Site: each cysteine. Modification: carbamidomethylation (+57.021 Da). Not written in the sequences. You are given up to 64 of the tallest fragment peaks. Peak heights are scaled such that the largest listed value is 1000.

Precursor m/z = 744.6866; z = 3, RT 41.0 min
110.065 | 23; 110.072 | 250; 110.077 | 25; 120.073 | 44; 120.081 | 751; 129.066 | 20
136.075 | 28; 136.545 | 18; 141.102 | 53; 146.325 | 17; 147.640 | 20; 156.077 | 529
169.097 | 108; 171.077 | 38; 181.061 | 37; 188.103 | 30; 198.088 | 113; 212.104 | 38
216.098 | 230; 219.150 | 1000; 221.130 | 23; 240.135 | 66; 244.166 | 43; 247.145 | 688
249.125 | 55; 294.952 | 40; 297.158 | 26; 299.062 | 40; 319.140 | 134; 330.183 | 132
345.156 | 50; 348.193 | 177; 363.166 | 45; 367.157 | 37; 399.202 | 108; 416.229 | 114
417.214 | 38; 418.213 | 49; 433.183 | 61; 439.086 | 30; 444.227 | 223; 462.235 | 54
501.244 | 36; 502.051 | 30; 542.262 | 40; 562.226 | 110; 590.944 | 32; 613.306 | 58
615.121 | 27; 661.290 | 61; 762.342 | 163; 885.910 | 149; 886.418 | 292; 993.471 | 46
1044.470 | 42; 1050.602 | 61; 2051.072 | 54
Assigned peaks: {"156.077": "y1+", "319.140": "y2+", "433.183": "y3+", "562.226": "y4+", "661.290": "y5+", "762.342": "y6+", "885.910": "y16++", "993.471": "y18++", "247.145": "b2+", "348.193": "b3+", "462.235": "b4+", "330.183": "b3-H2O+", "444.227": "b4-H2O+", "542.262": "b5-NH3+", "613.306": "b6-NH3+", "219.150": "a2+", "141.102": "int. PA-CO", "169.097": "int. PA", "188.103": "int. TN-CO", "198.088": "int. TN-H2O", "212.104": "int. NP", "216.098": "int. TN", "221.130": "int. FT-CO", "240.135": "int. PAA", "249.125": "int. FT", "345.156": "int. FTN-H2O", "363.166": "int. FTN", "501.244": "int. PAAFN", "110.072": "imm. H", "120.081": "imm. F", "136.075": "imm. Y", "886.418": "y16++ iso1"}
Match: VFTNPAAFNSNGHLTVENYH
Assignment confidence: probable
Mods: none
Calculated monoisotopic mass: 2231.0396 Da
Share of listed intensity explained: 85%
Protein match: Pyridoxal phosphate phosphatase PHOSPHO2 (PHOSPHO2, Q8TCD6)
Location: 121-140
Species: Homo sapiens

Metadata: Sample species: Homo sapiens. How were the ions fragmented? By HCD.